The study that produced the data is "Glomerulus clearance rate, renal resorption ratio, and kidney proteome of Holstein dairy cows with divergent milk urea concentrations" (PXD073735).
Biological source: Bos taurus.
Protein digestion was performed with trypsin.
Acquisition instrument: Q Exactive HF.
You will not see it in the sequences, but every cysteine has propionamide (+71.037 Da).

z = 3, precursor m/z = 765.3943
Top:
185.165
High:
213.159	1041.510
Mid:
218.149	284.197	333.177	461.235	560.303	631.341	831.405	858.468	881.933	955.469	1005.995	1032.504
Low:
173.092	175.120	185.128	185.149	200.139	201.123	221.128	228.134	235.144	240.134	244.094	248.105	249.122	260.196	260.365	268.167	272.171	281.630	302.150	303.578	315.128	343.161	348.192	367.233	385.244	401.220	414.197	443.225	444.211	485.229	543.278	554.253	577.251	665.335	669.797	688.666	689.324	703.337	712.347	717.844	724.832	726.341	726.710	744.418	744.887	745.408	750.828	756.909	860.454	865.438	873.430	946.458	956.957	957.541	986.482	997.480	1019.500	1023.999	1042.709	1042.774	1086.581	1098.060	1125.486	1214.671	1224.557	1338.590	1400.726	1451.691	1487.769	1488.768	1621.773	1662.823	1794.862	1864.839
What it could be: {"VIATFTCSGEKEVNLAVQDAK": "very high, 99%"}
Modified residues: only the fixed ones | Molecular formula: C99H164N26O34S | Protein: 4-trimethylaminobutyraldehyde dehydrogenase (ALDH9A1, Q2KJH9) | Species: Bos taurus
Peak annotations:
173.092	int(AT)
185.128	int(IA)
185.165	a(2)
200.139	y(2)-H2O
201.123	y(2)-NH3
213.159	b(2)
218.149	y(2)
221.128	int(TF-CO)
228.134	int(NL)
244.094	int(QD)
249.122	int(TF)
284.197	b(3)
315.128	int(QDA)
333.177	y(3)
343.161	int(EVN)
367.233	b(4)-H2O
385.244	b(4)
414.197	int(AVQD)
443.225	y(4)-H2O
444.211	y(4)-NH3
461.235	y(4)
543.278	y(5)-NH3
560.303	y(5)
631.341	y(6)
744.418	y(7)
831.405	y(15) 2+
858.468	y(8)
873.430	y(16)-NH3 2+
881.933	y(16) 2+
946.458	y(17)-H2O 2+
955.469	y(17) 2+
957.541	y(9)
997.480	y(18)-NH3 2+
1005.995	y(18) 2+
1032.504	y(19)-H2O 2+
1041.510	y(19) 2+
1086.581	y(10)
1098.060	y(20) 2+
1214.671	y(11)
1400.726	y(13)
1487.769	y(14)
1488.768	y(14) iso1